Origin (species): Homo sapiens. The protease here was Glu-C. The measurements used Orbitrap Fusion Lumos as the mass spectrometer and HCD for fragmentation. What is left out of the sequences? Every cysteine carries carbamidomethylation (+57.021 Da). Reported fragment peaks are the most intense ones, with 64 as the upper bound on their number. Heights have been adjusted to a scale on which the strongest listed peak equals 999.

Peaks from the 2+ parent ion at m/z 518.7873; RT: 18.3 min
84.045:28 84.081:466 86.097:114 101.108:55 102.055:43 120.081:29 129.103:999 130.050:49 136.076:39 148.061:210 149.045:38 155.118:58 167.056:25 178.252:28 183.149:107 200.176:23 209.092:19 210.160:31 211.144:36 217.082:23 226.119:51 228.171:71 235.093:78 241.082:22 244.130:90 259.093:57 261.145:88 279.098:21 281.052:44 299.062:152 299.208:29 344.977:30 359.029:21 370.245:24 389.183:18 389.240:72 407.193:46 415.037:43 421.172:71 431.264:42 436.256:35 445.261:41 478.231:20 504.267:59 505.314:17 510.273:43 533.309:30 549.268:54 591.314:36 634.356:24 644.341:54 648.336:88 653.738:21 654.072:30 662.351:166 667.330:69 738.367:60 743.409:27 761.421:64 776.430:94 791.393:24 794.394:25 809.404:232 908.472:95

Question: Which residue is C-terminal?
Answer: The residue is glutamate (E).

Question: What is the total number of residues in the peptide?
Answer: Residue count: 9.

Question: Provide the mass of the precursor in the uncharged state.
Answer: Result 1035.560 Da; calc: (m/z − 1.00728) × 2.

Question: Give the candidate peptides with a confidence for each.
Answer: KVAAYDKLE
Est. probability: 99%

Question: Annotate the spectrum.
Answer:
ion	m/z
immonium K-NH3	84.081
y7	809.404
y1	148.061
immonium L/I	86.097
y8	908.472
b7	776.430
b6	648.336
y2	261.145
y3	389.240
AAYD internal	421.172
b2	228.171
y5	667.330
y6	738.367
y4	504.267
a1	101.108
y1-H2O	130.050
YDK internal	407.193
parent-NH3 2+	510.273
immonium E	102.055
b8 2+	445.261
immonium Y	136.076
b2-NH3	211.144
b8-H2O 2+	436.256
b2-H2O	210.160
b5	533.309
b3	299.208
immonium E-H2O	84.045
y7-H2O	791.393
b4	370.245
a2	200.176
AYDK internal	478.231
a5	505.314

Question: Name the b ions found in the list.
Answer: b2, b3, b4, b5, b6, b7 and b8.

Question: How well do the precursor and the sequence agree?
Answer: Using the theoretical m/z of 518.7873, one obtains an error of 0.0 ppm.

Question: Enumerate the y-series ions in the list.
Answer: y1, y2, y3, y4, y5, y6, y7 and y8.